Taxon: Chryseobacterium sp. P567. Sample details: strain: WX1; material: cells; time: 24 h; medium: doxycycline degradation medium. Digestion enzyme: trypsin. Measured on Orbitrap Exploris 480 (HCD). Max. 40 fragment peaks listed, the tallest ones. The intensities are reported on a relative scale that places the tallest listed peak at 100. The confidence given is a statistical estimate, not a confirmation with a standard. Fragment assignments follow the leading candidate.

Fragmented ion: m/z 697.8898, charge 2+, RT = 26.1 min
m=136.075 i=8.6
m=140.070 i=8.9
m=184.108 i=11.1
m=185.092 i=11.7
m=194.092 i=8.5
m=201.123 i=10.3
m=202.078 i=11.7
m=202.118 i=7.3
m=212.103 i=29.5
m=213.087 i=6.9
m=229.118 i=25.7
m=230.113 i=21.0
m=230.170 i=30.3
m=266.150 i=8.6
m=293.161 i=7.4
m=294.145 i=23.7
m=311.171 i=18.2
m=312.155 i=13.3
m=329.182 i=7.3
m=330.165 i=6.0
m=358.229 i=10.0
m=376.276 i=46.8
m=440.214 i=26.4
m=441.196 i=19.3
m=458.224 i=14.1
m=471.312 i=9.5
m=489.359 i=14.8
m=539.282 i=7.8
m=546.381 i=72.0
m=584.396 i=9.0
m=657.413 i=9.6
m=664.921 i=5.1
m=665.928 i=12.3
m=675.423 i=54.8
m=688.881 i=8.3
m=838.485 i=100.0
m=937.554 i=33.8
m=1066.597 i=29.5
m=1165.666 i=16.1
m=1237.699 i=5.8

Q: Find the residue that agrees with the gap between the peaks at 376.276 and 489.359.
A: Measured gap 113.083 versus residue mass 113.084: a match to leucine or isoleucine (L/I).

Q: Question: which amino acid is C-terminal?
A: Lysine [K].

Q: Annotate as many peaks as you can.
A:
m/z 376.276: y1
m/z 489.359: y2
m/z 546.381: y3
m/z 675.423: y4
m/z 838.485: y5
m/z 937.554: y6
m/z 1066.597: y7
m/z 1165.666: y8
m/z 230.113: b2
m/z 329.182: b3
m/z 458.224: b4
m/z 657.413: y4-H2O
m/z 212.103: b2-H2O
m/z 213.087: b2-NH3
m/z 311.171: b3-H2O
m/z 312.155: b3-NH3
m/z 440.214: b4-H2O
m/z 441.196: b4-NH3
m/z 539.282: b5-H2O
m/z 202.118: a2
m/z 688.881: parent-H2O^2
m/z 201.123: TV internal
m/z 229.118: VE internal
m/z 330.165: TVE internal
m/z 136.075: imm(Y)
m/z 230.170: tag ion

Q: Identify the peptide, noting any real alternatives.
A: QTVEVYEGLK[+229.1629] (near certain, 99%)

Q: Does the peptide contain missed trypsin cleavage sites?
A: None present.

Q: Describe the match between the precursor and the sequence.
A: The m/z calculates to 697.8901, so the error is -0.4 ppm.

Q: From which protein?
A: 4Fe-4S dicluster domain-containing protein (EU348_18225, A0A411DRM4, Chryseobacterium indologenes), residues 802 to 811.

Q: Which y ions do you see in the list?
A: y1, y2, y3, y4, y5, y6, y7 and y8.